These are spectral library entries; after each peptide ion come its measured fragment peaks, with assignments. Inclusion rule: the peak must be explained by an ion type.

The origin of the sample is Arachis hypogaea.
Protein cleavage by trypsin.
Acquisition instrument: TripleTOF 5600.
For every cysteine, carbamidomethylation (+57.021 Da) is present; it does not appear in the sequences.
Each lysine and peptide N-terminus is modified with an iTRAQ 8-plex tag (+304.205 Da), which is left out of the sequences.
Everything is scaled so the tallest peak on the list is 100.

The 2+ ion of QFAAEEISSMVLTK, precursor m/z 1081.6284
305.21; 42 (whole tag)
405.27; 19 (a1)
433.27; 100 (b1)
451.31; 43 (y1)
552.35; 57 (a2)
580.34; 62 (b2)
651.38; 25 (b3)
665.44; 54 (y3)
722.41; 20 (b4)
764.53; 24 (y4)
851.46; 45 (b5)
895.55; 23 (y5)
980.50; 20 (b6)
1069.63; 23 (y7)
1072.60; 27 (precursor-H2O^2+)
1093.58; 65 (b7)
1398.70; 22 (b10)
1497.77; 49 (b11)
Conf.: 0.99

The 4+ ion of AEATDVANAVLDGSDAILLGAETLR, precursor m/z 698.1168
175.12; 48 (y1)
376.24; 45 (b1)
389.24; 25 (y3)
505.30; 25 (b2)
576.34; 40 (b3)
589.33; 47 (y5)
646.35; 100 (y6)
759.43; 63 (y7)
792.41; 60 (b5)
872.51; 30 (y8)
891.46; 31 (b6)
962.51; 28 (b7)
1076.57; 27 (b8)
Conf.: 0.99

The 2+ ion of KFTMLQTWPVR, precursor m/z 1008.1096
175.12; 83 (y1)
371.24; 78 (y3)
557.31; 52 (y4)
658.37; 55 (y5)
737.51; 100 (b1)
786.44; 40 (y6)
899.50; 88 (y7)
999.09; 63 (precursor-H2O^2+)
Conf.: 0.99